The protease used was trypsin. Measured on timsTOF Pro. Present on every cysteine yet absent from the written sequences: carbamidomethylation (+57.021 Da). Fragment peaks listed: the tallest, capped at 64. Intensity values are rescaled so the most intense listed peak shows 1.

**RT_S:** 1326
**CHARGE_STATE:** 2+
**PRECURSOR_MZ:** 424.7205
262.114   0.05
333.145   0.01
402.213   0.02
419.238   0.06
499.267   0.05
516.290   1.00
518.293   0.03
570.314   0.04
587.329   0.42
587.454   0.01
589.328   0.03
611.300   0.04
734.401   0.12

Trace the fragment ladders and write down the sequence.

The precursor is at m/z 424.7205, its charge is 2+, and its neutral mass is 847.426 Da.

y ladder (C-terminus first), start = water + proton (19.018):
y? 419.238: +400.220 = an unread stretch
y? 516.290: +97.052 = P
y? 587.329: +71.039 = A
y? 734.401: +147.072 = F
From the last y ion to the intact peptide (MH+): 114.03 = a gap consistent with N, or G + G

The steps fix <gap 114.03>FAP<gap 400.220>, where a mass stands for residues that they leave open.

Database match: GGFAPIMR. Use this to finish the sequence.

Gap 114.03 -> GG (114.043)
Gap 400.220 -> IMR (400.226)
Total: 847.437 Da calculated, 847.426 Da from the precursor.

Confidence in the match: 99%
Interpreted peaks: 262.114 b3; 402.213 y3-NH3; 419.238 y3; 499.267 y4-NH3; 516.290 y4; 570.314 y5-NH3; 587.329 y5; 734.401 y6